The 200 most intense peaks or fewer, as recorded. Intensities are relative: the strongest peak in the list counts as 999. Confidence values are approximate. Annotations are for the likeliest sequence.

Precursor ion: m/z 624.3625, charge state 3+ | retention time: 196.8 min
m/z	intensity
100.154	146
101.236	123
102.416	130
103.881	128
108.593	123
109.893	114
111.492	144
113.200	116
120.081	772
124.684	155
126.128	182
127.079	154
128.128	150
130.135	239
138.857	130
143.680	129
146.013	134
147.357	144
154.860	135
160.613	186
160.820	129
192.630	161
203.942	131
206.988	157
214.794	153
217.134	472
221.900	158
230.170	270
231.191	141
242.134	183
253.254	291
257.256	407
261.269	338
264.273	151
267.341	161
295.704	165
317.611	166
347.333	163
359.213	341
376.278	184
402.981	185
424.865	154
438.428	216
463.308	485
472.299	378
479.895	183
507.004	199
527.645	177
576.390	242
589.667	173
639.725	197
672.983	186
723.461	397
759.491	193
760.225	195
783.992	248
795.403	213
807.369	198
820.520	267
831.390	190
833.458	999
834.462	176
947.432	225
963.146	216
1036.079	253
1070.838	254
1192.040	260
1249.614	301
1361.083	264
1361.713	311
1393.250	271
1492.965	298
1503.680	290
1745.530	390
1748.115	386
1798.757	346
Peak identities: 376.278 = y1, 463.308 = y2, 576.390 = y3, 723.461 = y4, 820.520 = y5, 359.213 = b1, 472.299 = b2, 833.458 = b5, 120.081 = imm. F, 230.170 = whole tag, 126.128 = reporter, 128.128 = reporter, 130.135 = reporter, 834.462 = b5+i
Possible sequences:
#1 (tmt)-EIFVDFAPFLSK(tmt) | confident
Modifications: a TMT 6/10/11-plex tag on the N-terminus and a TMT 6/10/11-plex tag on K12 | Precursor mass error: +0.6 ppm | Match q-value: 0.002

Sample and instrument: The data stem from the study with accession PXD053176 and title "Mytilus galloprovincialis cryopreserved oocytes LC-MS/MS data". The analysed material came from Mytilus galloprovincialis. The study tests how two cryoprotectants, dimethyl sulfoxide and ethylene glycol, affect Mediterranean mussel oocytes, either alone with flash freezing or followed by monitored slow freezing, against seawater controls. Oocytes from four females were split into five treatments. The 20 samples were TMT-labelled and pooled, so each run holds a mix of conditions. The sample: material: oocytes; multiplexed conditions: seawater control, DMSO 1.5 M, ethylene glycol 1.5 M, each cryoprotectant with flash freezing or monitored slow freezing; fraction: 7. Protease: trypsin. Instrument: LTQ Orbitrap Elite.